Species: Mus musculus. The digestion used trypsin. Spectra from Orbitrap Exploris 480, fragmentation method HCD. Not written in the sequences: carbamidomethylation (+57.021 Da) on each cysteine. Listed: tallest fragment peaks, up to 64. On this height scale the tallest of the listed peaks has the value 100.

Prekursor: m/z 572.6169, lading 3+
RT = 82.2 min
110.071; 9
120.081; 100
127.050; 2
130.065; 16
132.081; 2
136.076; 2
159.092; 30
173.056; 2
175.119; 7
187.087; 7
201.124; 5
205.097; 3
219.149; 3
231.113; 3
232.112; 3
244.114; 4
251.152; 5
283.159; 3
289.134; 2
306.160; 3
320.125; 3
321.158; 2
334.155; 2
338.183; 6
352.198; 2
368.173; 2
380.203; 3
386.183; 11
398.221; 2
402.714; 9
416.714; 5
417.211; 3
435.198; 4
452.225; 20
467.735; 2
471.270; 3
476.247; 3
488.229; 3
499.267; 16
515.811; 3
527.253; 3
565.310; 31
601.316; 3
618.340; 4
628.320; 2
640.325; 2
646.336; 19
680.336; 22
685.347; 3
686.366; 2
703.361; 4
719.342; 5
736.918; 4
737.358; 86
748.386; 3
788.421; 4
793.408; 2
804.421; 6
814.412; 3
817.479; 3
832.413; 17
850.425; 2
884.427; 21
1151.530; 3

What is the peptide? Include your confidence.
* FTHLFWFGDLNYR - 99%

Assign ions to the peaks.
ion	m/z
y1	175.119
y2	338.183
y3	452.225
y4	565.310
y4^2	283.159
y5	680.336
y6	737.358
y7	884.427
b3	386.183
b4	499.267
b5	646.336
b6	832.413
b6^2	416.714
b9	1151.530
y2-NH3	321.158
y3-NH3	435.198
y6-H2O	719.342
b2-H2O	231.113
b3-H2O	368.173
b5-H2O	628.320
b6-H2O	814.412
a4	471.270
a5	618.340
a6	804.421
int GD	173.056
int FG	205.097
int HL	251.152
int FW-CO	306.160
int FGD	320.125
int FW	334.155
int THL	352.198
int HLF	398.221
Imm-H	110.071
Imm-F	120.081
Imm-Y	136.076
Imm-W	159.092

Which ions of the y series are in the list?
y1, y2, y3, y4, y5, y6 and y7.

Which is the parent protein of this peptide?
Phosphatidylinositol 3,4,5-trisphosphate 5-phosphatase 2 (Inppl1, Q6P549), residues 600 to 612.

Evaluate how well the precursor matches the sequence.
m/z calculated: 572.6158. Resulting error: +1.9 ppm.